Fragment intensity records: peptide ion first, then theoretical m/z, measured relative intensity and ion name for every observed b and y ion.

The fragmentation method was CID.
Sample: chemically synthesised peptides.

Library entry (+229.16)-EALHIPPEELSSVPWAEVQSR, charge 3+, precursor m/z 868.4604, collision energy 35
340.700 3 b4++
345.182 2 y6++
359.213 3 b1
390.210 1 y3
397.242 2 b5++
430.250 2 b2
445.768 2 b6++
486.749 5 y8++
489.278 6 y4
536.283 2 y9++
543.334 7 b3
558.816 3 b8++
579.799 1 y10++
618.321 5 y5
623.337 12 b9++
680.393 36 b4
689.358 6 y6
723.396 13 b11++
744.378 4 y13++
766.912 44 b12++
793.477 60 b5
816.446 36 b13++
857.426 2 y15++
875.437 4 y7
890.530 4 b6
905.952 100 y16++
958.012 4 b15++
962.494 6 y17++
972.490 72 y8
987.582 2 b7
993.530 2 b16++
1031.024 1 y18++
1058.052 4 b17++
1071.558 5 y9
1087.566 2 y19++
1107.586 3 b18++
1116.625 4 b8
1123.084 4 y20++
1158.590 7 y10
1171.615 3 b19++
1215.131 6 b20++
1245.668 7 b9
1358.752 3 b10
1487.749 1 y13
1631.884 2 b13
1713.844 1 y15

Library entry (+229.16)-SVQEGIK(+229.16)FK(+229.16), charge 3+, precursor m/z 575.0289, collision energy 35
317.202 12 b1
376.276 23 y1
416.271 12 b2
440.805 38 y3++
497.347 12 y4++
523.344 35 y2
525.857 100 y5++
544.329 15 b3
590.379 19 y6++
600.871 50 b7++
654.408 27 y7++
673.372 54 b4
674.405 35 b8++
703.942 46 y8++
730.393 15 b5
843.477 15 b6
880.602 8 y3
1050.708 4 y5

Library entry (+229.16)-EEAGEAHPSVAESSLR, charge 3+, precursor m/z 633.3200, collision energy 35
462.267 8 y4
473.254 22 y9++
477.230 45 b7++
488.255 4 b2
525.756 2 b8++
541.783 4 y10++
559.292 3 b3
569.272 7 b9++
577.302 2 y11++
591.310 6 y5
616.314 4 b4
618.807 4 b10++
654.325 4 b11++
662.347 18 y6
705.852 2 y14++
718.846 4 b12++
745.357 19 b5
761.415 11 y7
762.362 6 b13++
770.374 1 y15++
816.394 74 b6
848.447 14 y8
862.420 1 b15++
945.500 100 y9
953.453 22 b7

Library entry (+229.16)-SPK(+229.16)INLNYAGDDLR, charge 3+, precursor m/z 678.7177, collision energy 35
288.203 21 y2
317.202 2 b1
386.260 1 b3++
403.230 2 y3
499.824 3 b5++
556.366 3 b6++
613.387 7 b7++
646.315 4 y6
694.919 6 b8++
730.437 6 b9++
758.948 1 b10++
809.379 1 y7
816.461 14 b11++
859.475 6 y13++
873.975 100 b12++
923.422 2 y8
930.517 2 b13++

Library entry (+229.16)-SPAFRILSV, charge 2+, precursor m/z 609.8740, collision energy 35
205.118 4 y2
317.202 39 b1
318.202 5 y3
394.734 36 b5++
451.276 11 b6++
451.777 4 y8++
485.292 21 b3
507.819 23 b7++
551.335 46 b8++
587.388 6 y5
632.361 10 b4
734.456 4 y6
788.462 2 b5
805.493 3 y7
901.546 1 b6
902.546 100 y8
1014.630 2 b7

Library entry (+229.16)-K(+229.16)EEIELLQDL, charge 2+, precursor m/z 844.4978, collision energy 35
488.271 1 y4
544.324 29 b5++
587.428 6 b1
600.866 42 b6++
657.408 37 b7++
716.471 3 b2
721.437 51 b8++
730.398 2 y6
778.950 100 b9++
958.597 5 b4
1087.640 9 b5
1200.724 11 b6
1313.808 14 b7

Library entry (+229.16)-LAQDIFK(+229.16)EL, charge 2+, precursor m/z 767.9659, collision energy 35
343.254 20 b1
414.291 17 b2
542.350 14 b3
618.402 17 y3
637.897 40 b7++
657.377 94 b4
702.419 100 b8++
770.461 4 b5
878.555 69 y5
917.529 12 b6
993.582 19 y6
1121.640 17 y7
1192.677 39 y8

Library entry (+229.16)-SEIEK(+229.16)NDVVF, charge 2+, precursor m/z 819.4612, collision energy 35
317.202 2 b1
446.245 6 b2
523.318 3 b5++
559.329 3 b3
580.340 6 b6++
637.853 83 b7++
687.387 83 b8++
688.371 15 b4
736.922 100 b9++
950.551 5 y6
1045.629 1 b5
1079.593 3 y7
1192.677 4 y8
1321.720 1 y9

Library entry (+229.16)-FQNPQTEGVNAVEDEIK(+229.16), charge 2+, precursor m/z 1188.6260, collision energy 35
376.276 28 y1
377.239 17 b1
489.360 28 y2
505.297 36 b2
573.814 1 y8++
618.402 88 y3
619.340 100 b3
716.393 10 b4
733.429 38 y4
830.933 2 y13++
844.451 48 b5
862.472 44 y5
945.499 25 b6
961.540 27 y6
1032.578 30 y7
1074.542 81 b7
1131.563 27 b8
1146.620 60 y8
1230.632 42 b9
1245.689 11 y9
1302.710 90 y10
1344.675 25 b10
1415.712 22 b11
1431.753 24 y11
1514.780 33 b12
1532.801 33 y12
1643.823 24 b13
1660.859 3 y13
1757.912 82 y14
1758.850 96 b14
1871.955 18 y15
1887.892 19 b15
2000.013 3 y16

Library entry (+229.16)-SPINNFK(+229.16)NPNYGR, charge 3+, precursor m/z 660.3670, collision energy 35
232.140 1 y2
317.202 19 b1
395.204 3 y3
509.247 2 y4
527.339 7 b3
539.304 4 y7++
606.299 24 y5
612.838 11 y8++
630.379 35 b7++
641.382 10 b4
669.859 3 y9++
687.401 58 b8++
720.342 14 y6
726.881 13 y10++
735.927 2 b9++
755.425 9 b5
783.423 5 y11++
792.949 22 b10++
831.949 100 y12++
874.480 11 b11++
902.493 32 b6
1077.600 4 y7
1224.669 1 y8

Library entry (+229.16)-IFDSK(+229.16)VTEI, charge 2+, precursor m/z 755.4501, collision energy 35
343.254 18 b1
490.323 8 b2
525.323 28 b5++
574.858 22 b6++
605.350 100 b3
625.381 35 b7++
689.903 60 b8++
692.382 3 b4
818.518 4 y5
905.551 87 y6
1020.577 11 y7
1049.640 2 b5
1148.708 2 b6
1167.646 31 y8

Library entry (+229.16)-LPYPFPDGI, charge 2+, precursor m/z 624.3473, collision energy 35
343.254 4 b1
401.203 73 y4
603.370 46 b3
645.324 40 y6
847.492 100 b5
905.440 4 y8
1059.571 1 b7
1116.593 2 b8

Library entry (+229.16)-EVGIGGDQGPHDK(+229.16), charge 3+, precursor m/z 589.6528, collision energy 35
314.684 17 y3++
359.213 8 b1
363.211 17 y4++
376.276 27 y1
391.722 12 y5++
455.751 31 y6++
458.281 8 b2
491.303 29 y2
513.264 4 y7++
515.303 6 b3
541.775 4 y8++
570.286 10 y9++
626.828 2 y10++
628.387 19 b4
638.828 10 b11++
655.339 8 y11++
685.408 4 b5
696.341 17 b12++
704.873 12 y12++
725.414 10 y4
742.430 4 b6
782.436 8 y5
857.457 100 b7
985.515 10 b8
1042.537 10 b9